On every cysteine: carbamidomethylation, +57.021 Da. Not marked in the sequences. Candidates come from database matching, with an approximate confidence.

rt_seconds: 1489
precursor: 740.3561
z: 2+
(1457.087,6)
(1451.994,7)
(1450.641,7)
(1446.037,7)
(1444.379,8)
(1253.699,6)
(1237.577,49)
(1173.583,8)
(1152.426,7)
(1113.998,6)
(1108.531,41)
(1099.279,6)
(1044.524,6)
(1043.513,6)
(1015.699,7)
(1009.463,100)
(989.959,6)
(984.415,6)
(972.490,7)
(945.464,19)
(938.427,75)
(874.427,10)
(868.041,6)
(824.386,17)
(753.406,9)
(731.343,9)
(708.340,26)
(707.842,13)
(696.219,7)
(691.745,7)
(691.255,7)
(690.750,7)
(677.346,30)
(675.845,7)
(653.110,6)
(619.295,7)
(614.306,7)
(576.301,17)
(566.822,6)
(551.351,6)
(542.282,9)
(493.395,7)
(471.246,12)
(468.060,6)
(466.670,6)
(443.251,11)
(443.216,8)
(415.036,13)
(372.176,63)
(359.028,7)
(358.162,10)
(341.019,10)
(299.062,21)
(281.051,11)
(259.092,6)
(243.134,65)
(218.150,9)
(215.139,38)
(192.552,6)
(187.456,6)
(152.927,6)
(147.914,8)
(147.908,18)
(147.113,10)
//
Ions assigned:
y1 147.113
y2 218.150
y5 576.301
y6 677.346
y7 824.386
y8 938.427
y9 1009.463
y10 1108.531
y11 1237.577
y11^2 619.295
b2 243.134
b3 372.176
b4 471.246
b5 542.282
y8-CH4SO 874.427
y9-CH4SO 945.464
y11-CH4SO 1173.583
a2 215.139
a4 443.251
precursor-H2O^2 731.343
int. EE 259.092
int. EEV 358.162
Best candidate: LEEVANM(ox)TTEQAK
Est. probability: 99%
Competing matches: none
Modified residues: oxidation on M7; Formula: C60H102N16O25S; Monoisotopic mass: 1478.6923 Da; Precursor error: +3.6 ppm; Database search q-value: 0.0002; Residues the ladder does not order: L1-E2, T9-Q11

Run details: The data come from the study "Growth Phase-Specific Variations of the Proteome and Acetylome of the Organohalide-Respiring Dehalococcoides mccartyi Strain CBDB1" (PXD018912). Sample source (organism): Dehalococcoides mccartyi CBDB1. Sample details: strain: CBDB1; material: cells; medium: carbonate-buffered synthetic medium with acetate, hydrogen and 1,2,3-trichlorobenzene. Proteins were cut into peptides with trypsin.